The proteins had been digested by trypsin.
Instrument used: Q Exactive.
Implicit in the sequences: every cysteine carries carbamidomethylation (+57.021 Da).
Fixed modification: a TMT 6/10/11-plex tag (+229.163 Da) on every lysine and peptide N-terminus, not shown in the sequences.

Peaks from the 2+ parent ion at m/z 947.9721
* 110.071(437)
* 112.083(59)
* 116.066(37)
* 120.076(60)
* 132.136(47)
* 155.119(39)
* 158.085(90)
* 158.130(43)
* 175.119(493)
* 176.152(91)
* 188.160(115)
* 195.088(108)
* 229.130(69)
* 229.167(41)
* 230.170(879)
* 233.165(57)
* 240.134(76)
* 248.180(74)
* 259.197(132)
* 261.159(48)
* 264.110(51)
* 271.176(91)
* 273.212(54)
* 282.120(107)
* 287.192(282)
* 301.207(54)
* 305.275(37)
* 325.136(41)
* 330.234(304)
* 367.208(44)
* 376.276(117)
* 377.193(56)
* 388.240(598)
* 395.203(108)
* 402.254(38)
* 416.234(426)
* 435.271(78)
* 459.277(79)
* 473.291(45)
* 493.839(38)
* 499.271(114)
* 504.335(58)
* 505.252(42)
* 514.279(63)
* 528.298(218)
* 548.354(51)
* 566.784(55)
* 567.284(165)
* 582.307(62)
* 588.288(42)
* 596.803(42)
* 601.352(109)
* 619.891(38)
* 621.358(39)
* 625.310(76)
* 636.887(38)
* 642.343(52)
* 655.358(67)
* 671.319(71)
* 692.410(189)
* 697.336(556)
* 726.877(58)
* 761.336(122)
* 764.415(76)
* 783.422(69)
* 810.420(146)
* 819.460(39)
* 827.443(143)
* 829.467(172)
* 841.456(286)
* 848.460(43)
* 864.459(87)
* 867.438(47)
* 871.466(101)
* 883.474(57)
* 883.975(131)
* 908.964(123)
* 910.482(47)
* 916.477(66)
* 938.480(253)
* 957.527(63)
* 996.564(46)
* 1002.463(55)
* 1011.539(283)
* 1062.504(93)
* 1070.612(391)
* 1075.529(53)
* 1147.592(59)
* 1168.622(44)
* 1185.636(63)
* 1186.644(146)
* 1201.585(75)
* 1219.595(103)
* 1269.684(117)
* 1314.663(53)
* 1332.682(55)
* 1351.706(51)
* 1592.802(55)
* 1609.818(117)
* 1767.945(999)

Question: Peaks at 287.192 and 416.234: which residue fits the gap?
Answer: The residue matching the gap of 129.042 is glutamate (E), residue mass 129.043.

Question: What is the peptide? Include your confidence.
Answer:
#1 GEM[Oxidation]M[Oxidation]DLQHGSLFLR | 99%

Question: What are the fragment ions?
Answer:
  230.17 tag ion
  388.24 a2
  175.12 y1
  110.07 H immonium
  416.23 b2
  1070.61 y9
  287.19 b1
  692.41 y6
  829.47 y7
  259.20 a1
  761.34 b5-CH4SO
  499.27 b3-CH4SO
  395.20 HGSL internal
  282.12 HGS internal
  271.18 y2-NH3
  435.27 y3
  1185.64 y10
  957.53 y8
  1332.68 y11
  1314.66 y11-H2O
  264.11 HGS-H2O internal
  548.35 y4

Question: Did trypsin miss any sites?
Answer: No missed cleavages.

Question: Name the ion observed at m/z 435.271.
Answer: m/z 435.271 is assigned as y3, that is, the last 3 residues (FLR), charge 1+.

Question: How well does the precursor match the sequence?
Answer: The expected m/z is 947.9713, making the error +0.9 ppm.

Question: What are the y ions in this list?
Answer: y1, y3, y4, y6, y7, y8, y9, y10 and y11.